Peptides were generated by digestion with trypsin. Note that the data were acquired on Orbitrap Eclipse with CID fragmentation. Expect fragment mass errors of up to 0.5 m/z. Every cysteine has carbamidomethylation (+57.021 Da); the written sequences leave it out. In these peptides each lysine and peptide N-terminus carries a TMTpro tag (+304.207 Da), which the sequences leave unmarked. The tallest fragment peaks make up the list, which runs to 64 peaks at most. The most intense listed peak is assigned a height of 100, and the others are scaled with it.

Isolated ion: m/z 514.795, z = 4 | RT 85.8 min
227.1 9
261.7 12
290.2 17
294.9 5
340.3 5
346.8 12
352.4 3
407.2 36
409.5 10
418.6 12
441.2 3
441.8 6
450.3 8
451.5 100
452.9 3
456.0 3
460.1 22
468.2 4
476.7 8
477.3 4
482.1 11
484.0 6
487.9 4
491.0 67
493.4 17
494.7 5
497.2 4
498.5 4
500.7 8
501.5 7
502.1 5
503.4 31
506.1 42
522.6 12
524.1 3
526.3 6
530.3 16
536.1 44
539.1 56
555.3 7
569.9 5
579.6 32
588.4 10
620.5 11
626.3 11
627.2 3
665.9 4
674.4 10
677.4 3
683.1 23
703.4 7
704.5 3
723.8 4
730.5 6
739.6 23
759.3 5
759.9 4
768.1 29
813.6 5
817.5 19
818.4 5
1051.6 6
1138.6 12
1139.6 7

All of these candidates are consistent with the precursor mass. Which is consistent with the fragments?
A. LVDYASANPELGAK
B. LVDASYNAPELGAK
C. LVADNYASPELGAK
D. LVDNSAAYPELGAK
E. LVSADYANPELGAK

C = LVADNYASPELGAK. b and y ions with a match: 9 for A, 11 for B, 17 for C, 9 for D and 9 for E.

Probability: 99%
Peaks accounted for: 451.5 y1 +K, 522.6 y2 +A, 579.6 y3 +G, 290.2 y3²⁺, 346.8 y4²⁺ +L, 460.1 y6²⁺ +PE, 503.4 y7²⁺ +S, 539.1 y8²⁺ +A, 620.5 y9²⁺ +Y, 418.6 b1 +L, 588.4 b3 +VA, 817.5 b5 +DN, 409.5 b5²⁺, 491.0 b6²⁺ +Y, 1051.6 b7 +A, 1138.6 b8 +S, 569.9 b8²⁺, 683.1 b10²⁺ +PE, 739.6 b11²⁺ +L, 768.1 b12²⁺ +G, 818.4 b5 isotope, 1139.6 b8 isotope